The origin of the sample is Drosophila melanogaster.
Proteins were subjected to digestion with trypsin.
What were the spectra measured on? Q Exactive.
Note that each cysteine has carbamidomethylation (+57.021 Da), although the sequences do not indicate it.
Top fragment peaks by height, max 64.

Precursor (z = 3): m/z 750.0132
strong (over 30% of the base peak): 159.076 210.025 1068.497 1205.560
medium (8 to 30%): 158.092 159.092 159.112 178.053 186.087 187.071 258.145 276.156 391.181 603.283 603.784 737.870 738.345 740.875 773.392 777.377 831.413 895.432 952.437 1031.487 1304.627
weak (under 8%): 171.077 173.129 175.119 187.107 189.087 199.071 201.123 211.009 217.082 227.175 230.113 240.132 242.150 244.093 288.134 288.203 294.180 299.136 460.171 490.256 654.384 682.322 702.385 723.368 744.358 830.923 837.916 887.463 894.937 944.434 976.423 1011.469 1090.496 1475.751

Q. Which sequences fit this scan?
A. N[+0.9840]AGTDNEAAVVHGSFTWVDEK 90%; alternatively NAGTDNEAAVVHGSFTWVDEK picked at isotope +1 5%
The extra dalton could be deamidation or an isotope peak.

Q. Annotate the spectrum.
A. a2 at 159.076, imm W at 159.092, b2 at 187.071, internal TD-CO at 189.087, internal TD-H2O at 199.071, internal TD at 217.082, internal AGT at 230.113, internal AAV at 242.150, b3 at 244.093, y2-H2O at 258.145, y2 at 276.156, internal TW at 288.134, y3 at 391.181, b5 at 460.171, y4 at 490.256, y10(2+) at 603.283, y10(2+) 13C at 603.784, y13(2+) at 737.870, y14(2+) at 773.392, y6 at 777.377, y15(2+) at 837.916, y16(2+) at 894.937, y16(2+) 13C at 895.432, y17(2+) at 952.437, y8 at 1011.469, y19(2+) at 1031.487, y9 at 1068.497, y10 at 1205.560, y11 at 1304.627